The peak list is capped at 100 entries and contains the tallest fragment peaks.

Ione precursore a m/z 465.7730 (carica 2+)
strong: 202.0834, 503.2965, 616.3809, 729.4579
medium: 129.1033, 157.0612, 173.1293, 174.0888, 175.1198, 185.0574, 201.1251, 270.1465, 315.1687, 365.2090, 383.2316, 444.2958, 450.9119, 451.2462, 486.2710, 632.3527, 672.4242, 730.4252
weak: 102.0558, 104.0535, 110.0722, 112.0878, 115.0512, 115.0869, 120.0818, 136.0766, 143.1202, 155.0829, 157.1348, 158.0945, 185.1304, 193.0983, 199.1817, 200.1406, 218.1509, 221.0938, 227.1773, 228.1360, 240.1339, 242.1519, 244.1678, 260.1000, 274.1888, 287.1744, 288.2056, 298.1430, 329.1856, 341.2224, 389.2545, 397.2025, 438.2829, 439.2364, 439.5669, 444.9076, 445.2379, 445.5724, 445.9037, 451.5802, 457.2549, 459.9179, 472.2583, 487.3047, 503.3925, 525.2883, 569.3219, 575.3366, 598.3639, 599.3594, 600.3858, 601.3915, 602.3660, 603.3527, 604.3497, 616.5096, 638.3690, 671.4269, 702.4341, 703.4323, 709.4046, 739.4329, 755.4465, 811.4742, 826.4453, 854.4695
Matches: {"SNILNTIR": 0.99}
PTMs: none
Molecular formula: C39H71N13O13
Theoretical neutral mass: 929.5294 Da
Explained intensity: 51%
Backbone bonds with an ion: 6 of 7
Source protein: MarR family (DEACI_2066, A0A8S0X567)
Taxon: Acididesulfobacillus acetoxydans
Precursor neutral mass: 929.531 Da
Peak assignments:
112.09 → R-NH3 immonium
158.09 → y1-NH3
174.09 → a2
175.12 → y1
185.06 → b2-NH3
199.18 → internal-IL-CO
200.14 → internal-NI-CO
202.08 → b2
227.18 → internal-IL
228.14 → internal-NI
287.17 → a3
288.21 → y2
298.14 → b3-NH3
315.17 → b3
329.19 → internal-LNT
341.22 → internal-NIL
389.25 → y3
486.27 → y4-NH3
503.30 → y4
598.36 → y5-H2O
599.36 → y5-NH3
616.38 → y5
729.46 → y6

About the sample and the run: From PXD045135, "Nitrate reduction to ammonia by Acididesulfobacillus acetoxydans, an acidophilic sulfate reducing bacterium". This sample is of Acididesulfobacillus acetoxydans origin. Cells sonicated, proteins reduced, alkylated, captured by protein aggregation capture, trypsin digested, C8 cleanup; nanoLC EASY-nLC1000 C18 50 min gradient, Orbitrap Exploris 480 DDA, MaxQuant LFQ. Recorded for this sample: strain: DSM 29876; material: cells; medium: anoxic basal medium with glycerol and yeast extract; time: mid-exponential phase; treatment: sulfate as electron acceptor (20 mM sulfate). The protease used was trypsin. The mass spectrometer used was Orbitrap Exploris 480, with HCD as the fragmentation method.